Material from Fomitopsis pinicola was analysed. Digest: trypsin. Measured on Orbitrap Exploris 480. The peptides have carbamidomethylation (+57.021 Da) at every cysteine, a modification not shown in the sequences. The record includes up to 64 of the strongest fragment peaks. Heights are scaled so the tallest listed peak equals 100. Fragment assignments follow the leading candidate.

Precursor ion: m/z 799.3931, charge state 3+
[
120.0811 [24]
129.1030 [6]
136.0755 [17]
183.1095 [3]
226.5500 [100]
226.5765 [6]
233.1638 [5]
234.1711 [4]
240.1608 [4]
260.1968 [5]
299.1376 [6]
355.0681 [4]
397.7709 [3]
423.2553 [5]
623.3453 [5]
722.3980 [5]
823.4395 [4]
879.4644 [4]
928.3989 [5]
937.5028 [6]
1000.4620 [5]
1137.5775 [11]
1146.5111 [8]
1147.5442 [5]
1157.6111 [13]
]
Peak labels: 120.08 F immonium, 136.08 Y immonium, 1137.58 y10, 1146.51 b9, 299.14 a2, 937.50 y8, 129.10 y1-18, 722.40 y6, 260.20 y2, 928.40 b7, 423.26 y3, 623.35 y5
Possible sequences:
1) YYKQESEAFLAENTVAEYLK (90%)
Formula: C110H162N24O36
Calculated monoisotopic mass: 2395.1584 Da
Error: -0.4 ppm
Share of listed intensity explained: 39%
Protein match: Cullin-1 (FOMPIDRAFT_1024606, S8E0W2)
Stretches of unproven order: Y1-E7, A8-F9, A11-E12, N13-T14, A16-E17, L19-K20